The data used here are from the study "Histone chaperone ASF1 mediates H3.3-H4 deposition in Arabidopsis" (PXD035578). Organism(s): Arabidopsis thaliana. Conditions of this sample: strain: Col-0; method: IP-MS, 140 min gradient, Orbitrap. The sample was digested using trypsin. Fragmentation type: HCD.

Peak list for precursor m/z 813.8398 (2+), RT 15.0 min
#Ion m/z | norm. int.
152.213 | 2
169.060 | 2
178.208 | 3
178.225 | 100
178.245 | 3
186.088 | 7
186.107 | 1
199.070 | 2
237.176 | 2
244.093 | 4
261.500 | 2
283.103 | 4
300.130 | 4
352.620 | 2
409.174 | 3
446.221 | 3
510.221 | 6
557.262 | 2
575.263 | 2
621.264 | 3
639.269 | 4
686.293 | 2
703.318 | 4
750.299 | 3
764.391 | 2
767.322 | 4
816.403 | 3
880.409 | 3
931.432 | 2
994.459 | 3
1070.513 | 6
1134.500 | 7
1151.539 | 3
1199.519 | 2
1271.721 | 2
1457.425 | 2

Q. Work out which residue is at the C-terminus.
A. It is lysine (K).

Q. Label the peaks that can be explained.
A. 409.174 y3; 510.221 y4; 639.269 y5; 767.322 y6; 880.409 y7; 994.459 y8; 186.088 b2; 300.130 b3; 446.221 y4-CH4SO; 575.263 y5-CH4SO; 621.264 y5-H2O; 750.299 y6-NH3; 169.060 b2-NH3; 283.103 b3-NH3

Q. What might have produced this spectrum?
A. ANNEGM[+15.9949]NLQETM[+15.9949]DK (confidence 99%)

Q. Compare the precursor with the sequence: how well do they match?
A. Using the theoretical m/z of 813.8403, one obtains an error of -0.7 ppm.

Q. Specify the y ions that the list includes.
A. y3, y4, y5, y6, y7 and y8.

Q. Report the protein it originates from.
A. Pinin/SDK/MemA protein domain-containing protein (At1g15200, A0A654E9Y9), residues 380 to 393 (shared; other genes: 3).

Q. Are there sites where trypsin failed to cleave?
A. No, none.